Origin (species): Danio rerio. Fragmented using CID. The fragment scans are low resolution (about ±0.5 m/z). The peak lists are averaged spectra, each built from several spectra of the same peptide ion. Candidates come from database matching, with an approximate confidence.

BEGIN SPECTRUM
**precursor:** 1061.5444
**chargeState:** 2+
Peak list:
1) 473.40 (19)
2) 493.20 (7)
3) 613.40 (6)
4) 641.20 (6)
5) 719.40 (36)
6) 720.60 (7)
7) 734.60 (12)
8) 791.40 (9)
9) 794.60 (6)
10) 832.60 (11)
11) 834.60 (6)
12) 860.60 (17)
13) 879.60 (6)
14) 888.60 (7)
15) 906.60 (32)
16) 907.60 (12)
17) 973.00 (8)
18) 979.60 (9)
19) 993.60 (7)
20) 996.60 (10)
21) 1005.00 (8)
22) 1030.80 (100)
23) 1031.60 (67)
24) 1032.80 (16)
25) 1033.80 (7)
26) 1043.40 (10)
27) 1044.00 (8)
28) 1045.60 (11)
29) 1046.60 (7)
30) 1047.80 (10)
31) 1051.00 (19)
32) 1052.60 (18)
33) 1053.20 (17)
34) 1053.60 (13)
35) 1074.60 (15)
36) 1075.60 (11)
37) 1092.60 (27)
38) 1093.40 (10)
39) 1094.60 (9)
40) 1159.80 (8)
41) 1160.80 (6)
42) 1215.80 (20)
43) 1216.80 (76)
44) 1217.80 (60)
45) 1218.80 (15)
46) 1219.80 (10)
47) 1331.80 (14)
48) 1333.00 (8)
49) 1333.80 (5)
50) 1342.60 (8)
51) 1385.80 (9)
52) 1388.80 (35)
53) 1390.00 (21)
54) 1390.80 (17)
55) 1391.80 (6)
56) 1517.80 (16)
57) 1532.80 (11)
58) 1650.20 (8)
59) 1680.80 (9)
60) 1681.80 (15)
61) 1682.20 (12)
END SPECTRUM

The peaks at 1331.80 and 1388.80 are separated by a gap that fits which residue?
Spacing 57.00 -> glycine (G), residue mass 57.02.

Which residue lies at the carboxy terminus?
Arginine, written R.

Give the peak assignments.
m/z 473.40: y5
m/z 719.40: y7 +FV
m/z 832.60: y8 +I
m/z 1030.80: y10 +PT
m/z 1159.80: y11 +E
m/z 1216.80: y12 +G
m/z 1331.80: y13 +D
m/z 1388.80: y14 +G
m/z 1517.80: y15 +E
m/z 1680.80: y16 +Y
m/z 734.60: b6
m/z 791.40: b7 +G
m/z 906.60: b8 +D
m/z 1092.60: b10 +GE
m/z 888.60: b8-H2O
m/z 1074.60: b10-H2O
m/z 1385.80: b13-H2O
m/z 1532.80: b14-H2O
m/z 1052.60: parent-H2O(2+)
m/z 720.60: y7+i
m/z 907.60: b8+i
m/z 1093.40: b10+i
m/z 1160.80: y11+i
m/z 1217.80: y12+i
m/z 1333.00: y13+i
m/z 1390.00: y14+i

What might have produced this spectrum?
IKAEYEGDGEPTIFVAVAGR
Chance of being right: 0.99
Other possibilities: none in contention

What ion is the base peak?
The peak at m/z 1030.80 is the ion y10, which here means the last 10 residues (PTIFVAVAGR), charge 1+.

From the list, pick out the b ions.
b6, b7, b8 and b10.